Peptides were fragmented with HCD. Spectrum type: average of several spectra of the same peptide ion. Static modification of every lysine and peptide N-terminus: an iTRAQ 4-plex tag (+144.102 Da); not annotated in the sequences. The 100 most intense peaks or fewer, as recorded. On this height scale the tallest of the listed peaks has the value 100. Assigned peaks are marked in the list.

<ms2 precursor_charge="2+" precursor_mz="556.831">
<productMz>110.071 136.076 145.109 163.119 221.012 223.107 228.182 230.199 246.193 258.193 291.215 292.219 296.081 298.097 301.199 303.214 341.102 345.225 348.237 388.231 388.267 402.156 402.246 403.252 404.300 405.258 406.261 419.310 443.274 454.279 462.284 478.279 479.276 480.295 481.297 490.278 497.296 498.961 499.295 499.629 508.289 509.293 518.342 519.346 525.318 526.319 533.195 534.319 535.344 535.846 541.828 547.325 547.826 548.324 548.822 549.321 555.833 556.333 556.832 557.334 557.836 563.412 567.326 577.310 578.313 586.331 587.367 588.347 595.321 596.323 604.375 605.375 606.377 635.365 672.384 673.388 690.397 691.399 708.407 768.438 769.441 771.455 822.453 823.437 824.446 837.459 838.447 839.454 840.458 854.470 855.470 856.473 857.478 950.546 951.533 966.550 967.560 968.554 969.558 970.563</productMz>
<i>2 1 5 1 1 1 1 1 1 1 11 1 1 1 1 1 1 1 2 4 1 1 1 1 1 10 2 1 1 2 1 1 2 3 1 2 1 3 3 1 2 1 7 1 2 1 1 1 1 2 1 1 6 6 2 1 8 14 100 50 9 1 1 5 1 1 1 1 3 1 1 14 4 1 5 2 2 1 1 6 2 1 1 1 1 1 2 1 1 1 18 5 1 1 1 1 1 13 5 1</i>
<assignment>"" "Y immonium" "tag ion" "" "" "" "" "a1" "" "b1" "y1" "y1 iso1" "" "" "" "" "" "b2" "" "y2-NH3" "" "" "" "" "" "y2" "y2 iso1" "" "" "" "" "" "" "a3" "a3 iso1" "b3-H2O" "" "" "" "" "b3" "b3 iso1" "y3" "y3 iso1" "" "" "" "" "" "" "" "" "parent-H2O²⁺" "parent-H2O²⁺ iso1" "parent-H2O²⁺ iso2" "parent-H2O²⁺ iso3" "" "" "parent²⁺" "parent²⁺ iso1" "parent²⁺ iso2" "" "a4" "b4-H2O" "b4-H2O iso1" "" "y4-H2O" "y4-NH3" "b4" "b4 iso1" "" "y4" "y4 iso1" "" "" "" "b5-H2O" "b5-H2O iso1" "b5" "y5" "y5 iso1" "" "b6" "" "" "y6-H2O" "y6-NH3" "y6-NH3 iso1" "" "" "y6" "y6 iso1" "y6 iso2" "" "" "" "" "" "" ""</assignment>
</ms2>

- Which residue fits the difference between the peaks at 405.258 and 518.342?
  The distance between the peaks is 113.084, which fits the residue mass of leucine or isoleucine (L/I), 113.084.

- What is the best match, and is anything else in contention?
  LSYSLNK
Confidence in the match: 99%

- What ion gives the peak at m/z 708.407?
  The ion observed at m/z 708.407 is b5. It represents the first 5 residues (LSYSL), charge 1+.